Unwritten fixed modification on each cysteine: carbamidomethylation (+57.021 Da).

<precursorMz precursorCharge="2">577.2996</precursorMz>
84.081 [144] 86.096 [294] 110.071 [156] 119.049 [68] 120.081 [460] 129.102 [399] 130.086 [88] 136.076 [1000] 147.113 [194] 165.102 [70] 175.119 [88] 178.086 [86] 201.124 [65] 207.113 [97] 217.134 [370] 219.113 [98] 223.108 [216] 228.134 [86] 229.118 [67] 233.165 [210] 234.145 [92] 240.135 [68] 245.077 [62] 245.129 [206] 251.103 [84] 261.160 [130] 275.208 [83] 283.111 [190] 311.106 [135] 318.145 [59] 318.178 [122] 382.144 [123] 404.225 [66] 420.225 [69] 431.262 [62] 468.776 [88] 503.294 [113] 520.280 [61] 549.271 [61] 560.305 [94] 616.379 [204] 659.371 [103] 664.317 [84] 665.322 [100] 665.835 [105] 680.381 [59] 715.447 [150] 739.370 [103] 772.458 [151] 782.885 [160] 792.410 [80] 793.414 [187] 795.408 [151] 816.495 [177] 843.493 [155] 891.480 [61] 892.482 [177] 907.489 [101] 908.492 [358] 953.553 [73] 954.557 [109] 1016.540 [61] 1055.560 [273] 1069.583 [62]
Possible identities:
- M(ox)YALVEINGK (99%)
Mods: oxidation on M1; Calculated mass: 1152.5849 Da; Precursor mass error: -0.2 ppm
Fragment assignments: 147.113 y1; 318.178 y3; 431.262 y4; 560.305 y5; 659.371 y6; 772.458 y7; 843.493 y8; 311.106 b2; 382.144 b3; 129.102 y1-H2O; 130.086 y1-NH3; 318.145 b3-CH4SO; 283.111 a2; 84.081 Imm-K-NH3; 86.096 Imm-L/I; 136.076 Imm-Y

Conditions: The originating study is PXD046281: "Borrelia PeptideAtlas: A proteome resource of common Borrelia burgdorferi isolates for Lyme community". Sample: Borreliella burgdorferi. Conditions of this sample: run type: fraction series; strain: B31-5A4; extract: total proteome, high pH reversed-phase fractionation; fraction: fraction 5.